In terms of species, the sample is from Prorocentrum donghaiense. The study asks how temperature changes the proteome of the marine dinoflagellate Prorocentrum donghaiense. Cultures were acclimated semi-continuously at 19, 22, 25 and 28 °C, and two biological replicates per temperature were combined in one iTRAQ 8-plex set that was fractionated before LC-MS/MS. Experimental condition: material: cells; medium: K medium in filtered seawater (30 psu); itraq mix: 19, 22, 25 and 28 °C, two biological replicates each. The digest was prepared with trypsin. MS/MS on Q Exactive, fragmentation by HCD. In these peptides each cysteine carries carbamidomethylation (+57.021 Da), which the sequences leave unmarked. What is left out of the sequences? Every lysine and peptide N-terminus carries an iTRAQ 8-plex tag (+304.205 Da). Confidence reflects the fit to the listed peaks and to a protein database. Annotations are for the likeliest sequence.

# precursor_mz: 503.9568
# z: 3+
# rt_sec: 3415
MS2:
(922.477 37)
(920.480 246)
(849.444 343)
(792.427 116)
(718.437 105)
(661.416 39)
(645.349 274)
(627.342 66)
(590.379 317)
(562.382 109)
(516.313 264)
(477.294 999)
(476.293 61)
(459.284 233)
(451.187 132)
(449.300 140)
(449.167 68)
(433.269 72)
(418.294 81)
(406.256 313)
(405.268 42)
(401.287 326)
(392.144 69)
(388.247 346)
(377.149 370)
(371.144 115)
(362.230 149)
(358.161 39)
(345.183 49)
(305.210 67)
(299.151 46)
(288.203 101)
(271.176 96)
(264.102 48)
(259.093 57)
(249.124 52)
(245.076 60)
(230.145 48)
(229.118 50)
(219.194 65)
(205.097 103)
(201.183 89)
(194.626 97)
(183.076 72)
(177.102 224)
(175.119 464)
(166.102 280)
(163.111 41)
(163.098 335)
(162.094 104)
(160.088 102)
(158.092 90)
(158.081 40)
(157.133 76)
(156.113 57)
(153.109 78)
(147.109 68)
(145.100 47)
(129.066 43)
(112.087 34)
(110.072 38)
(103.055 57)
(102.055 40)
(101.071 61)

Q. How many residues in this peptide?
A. Number of residues: 11.

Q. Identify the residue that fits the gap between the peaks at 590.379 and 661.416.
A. The residue mass of alanine (A) is 71.037, which matches the gap of 71.037.

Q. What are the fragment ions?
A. 175.119 = y1 | 288.203 = y2 | 401.287 = y3 | 516.313 = y4 | 645.349 = y5 | 792.427 = y6 | 849.444 = y7 | 920.480 = y8 | 406.256 = b1 | 477.294 = b2 | 590.379 = b3 | 661.416 = b4 | 718.437 = b5 | 158.092 = y1-NH3 | 271.176 = y2-NH3 | 627.342 = y5-H2O | 459.284 = b2-H2O | 449.300 = a2 | 562.382 = a3 | 101.071 = int AG-CO | 129.066 = int AG | 177.102 = int GF-CO | 205.097 = int GF | 229.118 = int DL | 245.076 = int ED | 358.161 = int EDL | 392.144 = int FED | 449.167 = int GFED | 102.055 = E immonium | 112.087 = R-NH3 immonium | 305.210 = whole tag

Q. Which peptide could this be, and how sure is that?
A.
- TAIAGFEDLLR, 0.99

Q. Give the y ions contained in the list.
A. y1, y2, y3, y4, y5, y6, y7 and y8.

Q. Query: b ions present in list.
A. b1, b2, b3, b4 and b5.

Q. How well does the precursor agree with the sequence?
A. The calculated m/z is 503.9575, so the error is -1.3 ppm.